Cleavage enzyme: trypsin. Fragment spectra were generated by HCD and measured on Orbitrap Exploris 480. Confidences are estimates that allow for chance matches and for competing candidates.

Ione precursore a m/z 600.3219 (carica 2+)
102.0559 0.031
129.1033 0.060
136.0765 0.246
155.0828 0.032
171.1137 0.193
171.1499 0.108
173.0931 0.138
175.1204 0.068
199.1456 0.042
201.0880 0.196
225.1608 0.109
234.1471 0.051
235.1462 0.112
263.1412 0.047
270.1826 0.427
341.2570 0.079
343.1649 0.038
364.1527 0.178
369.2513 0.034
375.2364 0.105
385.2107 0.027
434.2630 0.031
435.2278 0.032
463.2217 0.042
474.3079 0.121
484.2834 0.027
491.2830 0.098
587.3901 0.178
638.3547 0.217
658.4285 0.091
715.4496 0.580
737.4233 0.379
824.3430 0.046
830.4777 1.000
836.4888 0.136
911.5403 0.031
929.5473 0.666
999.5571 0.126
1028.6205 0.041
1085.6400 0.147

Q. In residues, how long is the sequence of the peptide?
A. 11 amino acid residues.

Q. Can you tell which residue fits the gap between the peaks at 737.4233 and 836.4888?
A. For a gap of 99.0655, the match is valine (V), with residue mass 99.0684.

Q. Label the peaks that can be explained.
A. y2+ at 234.1471, y4+ at 434.2630, y5+ at 491.2830, y6+ at 638.3547, y7+ at 737.4233, y8+ at 836.4888, y9+ at 999.5571, b2+ at 201.0880, b3+ at 364.1527, b4+ at 463.2217, y1-H2O+ at 129.1033, a2+ at 173.0931, a4+ at 435.2278, imm(E) at 102.0559, imm(Y) at 136.0765

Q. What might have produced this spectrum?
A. AEYVVFGSISK
Certainty: 0.99
Likely also present: LGVVDGALVTVR (2+, m/z 599.86): b2+ at 171.1137, y1+ at 175.1204, b3+ at 270.1826, b4+ at 369.2513, y3+ at 375.2364, y4+ at 474.3079, y5+ at 587.3901, y6+ at 658.4285, y7+ at 715.4496, y8+ at 830.4777, y9+ at 929.5473, y10+ at 1028.6205, y11+ at 1085.6400